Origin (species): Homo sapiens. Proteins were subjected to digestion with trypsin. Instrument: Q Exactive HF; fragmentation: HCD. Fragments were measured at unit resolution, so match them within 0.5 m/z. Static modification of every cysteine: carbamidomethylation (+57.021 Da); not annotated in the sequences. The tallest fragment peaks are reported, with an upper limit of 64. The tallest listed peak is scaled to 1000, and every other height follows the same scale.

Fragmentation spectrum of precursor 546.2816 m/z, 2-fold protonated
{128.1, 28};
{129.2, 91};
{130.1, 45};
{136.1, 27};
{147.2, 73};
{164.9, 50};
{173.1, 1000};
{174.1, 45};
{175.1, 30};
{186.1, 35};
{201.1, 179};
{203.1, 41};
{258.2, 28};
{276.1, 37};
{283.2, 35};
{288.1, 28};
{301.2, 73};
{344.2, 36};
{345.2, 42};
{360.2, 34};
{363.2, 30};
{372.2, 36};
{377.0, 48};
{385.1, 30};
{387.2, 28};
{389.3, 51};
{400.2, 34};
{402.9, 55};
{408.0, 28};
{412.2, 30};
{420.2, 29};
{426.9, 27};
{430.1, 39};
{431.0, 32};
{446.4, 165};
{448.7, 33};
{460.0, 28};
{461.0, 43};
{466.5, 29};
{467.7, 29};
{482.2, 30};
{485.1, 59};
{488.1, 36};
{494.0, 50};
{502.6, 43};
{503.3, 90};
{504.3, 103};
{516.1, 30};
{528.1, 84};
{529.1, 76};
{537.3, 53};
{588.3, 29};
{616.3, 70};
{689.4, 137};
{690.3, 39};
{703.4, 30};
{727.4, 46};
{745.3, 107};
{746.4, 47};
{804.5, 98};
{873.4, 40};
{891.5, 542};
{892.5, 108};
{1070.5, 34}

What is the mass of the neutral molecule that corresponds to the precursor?
Take the m/z, subtract 1.00728, multiply what remains by 2, and you get 1090.549 Da.

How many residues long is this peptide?
Number of residues: 10.

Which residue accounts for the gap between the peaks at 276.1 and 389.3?
Gap: 113.2 | Match: leucine or isoleucine (L/I) | Residue mass: 113.1

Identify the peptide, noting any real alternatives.
SISDGKDLEK
Conf.: high
Also possible: none in contention

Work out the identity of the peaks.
[(129.2, "y1-H2O"), (147.2, "y1"), (173.1, "a2"), (201.1, "b2"), (258.2, "y2-H2O"), (276.1, "y2"), (288.1, "b3"), (385.1, "b4-H2O"), (389.3, "y3"), (446.4, "y8++"), (504.3, "y4"), (537.3, "precursor-H2O++"), (588.3, "b6"), (689.4, "y6"), (690.3, "y6 isotope"), (703.4, "b7"), (804.5, "y7"), (873.4, "y8-H2O"), (891.5, "y8"), (892.5, "y8 isotope")]

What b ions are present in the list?
b2, b3, b6 and b7.